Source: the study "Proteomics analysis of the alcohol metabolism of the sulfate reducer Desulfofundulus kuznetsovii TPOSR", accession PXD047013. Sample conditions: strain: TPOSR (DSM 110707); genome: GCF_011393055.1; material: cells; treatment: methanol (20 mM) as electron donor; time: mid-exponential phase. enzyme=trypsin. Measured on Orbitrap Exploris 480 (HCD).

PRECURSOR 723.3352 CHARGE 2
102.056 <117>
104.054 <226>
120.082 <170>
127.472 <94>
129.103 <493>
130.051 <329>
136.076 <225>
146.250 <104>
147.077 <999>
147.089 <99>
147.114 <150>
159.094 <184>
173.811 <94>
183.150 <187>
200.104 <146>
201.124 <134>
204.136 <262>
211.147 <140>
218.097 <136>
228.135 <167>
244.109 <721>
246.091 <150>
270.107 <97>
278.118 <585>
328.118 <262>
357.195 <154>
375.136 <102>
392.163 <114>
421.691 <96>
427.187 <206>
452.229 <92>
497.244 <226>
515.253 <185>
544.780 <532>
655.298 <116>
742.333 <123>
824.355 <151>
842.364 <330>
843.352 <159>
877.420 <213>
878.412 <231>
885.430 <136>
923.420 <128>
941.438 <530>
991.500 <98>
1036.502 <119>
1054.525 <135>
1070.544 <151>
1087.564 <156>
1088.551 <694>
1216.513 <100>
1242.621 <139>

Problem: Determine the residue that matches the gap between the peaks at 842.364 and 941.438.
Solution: With a residue mass of 99.068, valine (V) matches the gap of 99.074.

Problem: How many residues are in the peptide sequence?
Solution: A total of 13 residues.

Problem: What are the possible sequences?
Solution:
1. QASLDPDDVINMQ [high]

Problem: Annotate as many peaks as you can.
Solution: 147.077 y1 | 278.118 y2 | 941.438 b9 | 842.364 b8 | 130.051 y1-NH3 | 328.118 internal-DPD | 104.054 imm. M | 497.244 b5-H2O | 427.187 internal-PDDV | 515.253 b5 | 824.355 b8-H2O | 200.104 b2 | 1054.525 b10 | 923.420 b9-H2O | 1036.502 b10-H2O | 392.163 y3 | 375.136 y3-NH3 | 270.107 b3-NH3

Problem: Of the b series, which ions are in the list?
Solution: b2, b5, b8, b9 and b10.

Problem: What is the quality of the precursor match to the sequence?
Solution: The computed m/z is 723.3325; the error is therefore +3.8 ppm.

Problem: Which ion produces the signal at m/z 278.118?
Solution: The m/z 278.118 peak is y2, meaning the last 2 residues (MQ), charge 1+.

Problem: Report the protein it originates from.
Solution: Fatty-acyl-CoA synthase (SAMN02745219_01463, A0A1M6FGX7, Desulfofundulus thermosubterraneus), residues 184 to 196.